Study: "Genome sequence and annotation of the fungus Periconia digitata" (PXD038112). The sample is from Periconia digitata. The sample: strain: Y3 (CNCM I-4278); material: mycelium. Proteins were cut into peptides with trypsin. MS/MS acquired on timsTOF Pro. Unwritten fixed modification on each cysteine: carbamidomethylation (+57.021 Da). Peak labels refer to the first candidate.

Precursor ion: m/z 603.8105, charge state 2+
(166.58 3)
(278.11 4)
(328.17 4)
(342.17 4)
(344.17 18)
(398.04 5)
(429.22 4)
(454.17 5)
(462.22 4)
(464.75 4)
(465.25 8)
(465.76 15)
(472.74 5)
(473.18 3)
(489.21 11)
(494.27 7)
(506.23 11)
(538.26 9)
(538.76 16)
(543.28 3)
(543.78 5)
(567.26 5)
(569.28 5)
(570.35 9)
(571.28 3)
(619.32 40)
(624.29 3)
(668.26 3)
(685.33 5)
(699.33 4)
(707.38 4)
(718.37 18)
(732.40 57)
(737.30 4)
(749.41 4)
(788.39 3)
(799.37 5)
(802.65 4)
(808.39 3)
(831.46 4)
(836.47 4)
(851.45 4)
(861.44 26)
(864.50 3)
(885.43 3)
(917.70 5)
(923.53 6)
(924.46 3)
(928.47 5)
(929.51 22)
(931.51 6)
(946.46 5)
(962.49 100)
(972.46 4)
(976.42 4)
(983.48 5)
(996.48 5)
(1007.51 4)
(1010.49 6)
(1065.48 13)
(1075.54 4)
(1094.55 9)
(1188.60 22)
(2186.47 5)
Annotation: 328.17 is b3-H2O, 342.17 is int(LNN), 472.74 is y8-H2O++, 489.21 is y4-NH3, 506.23 is y4, 538.26 is y9-H2O++, 538.76 is y9-NH3++, 619.32 is y5, 732.40 is y6, 861.44 is y7, 962.49 is y8
Top candidate: LMTEILNNMK (confidence 99%)
Modified residues: none | Calculated mass: 1205.6148 Da | Precursor error: -6.9 ppm | Matched intensity: 47% | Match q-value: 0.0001 | Protein's organism: Periconia digitata | Residues whose order the peaks leave open: L1-M2, N7-K10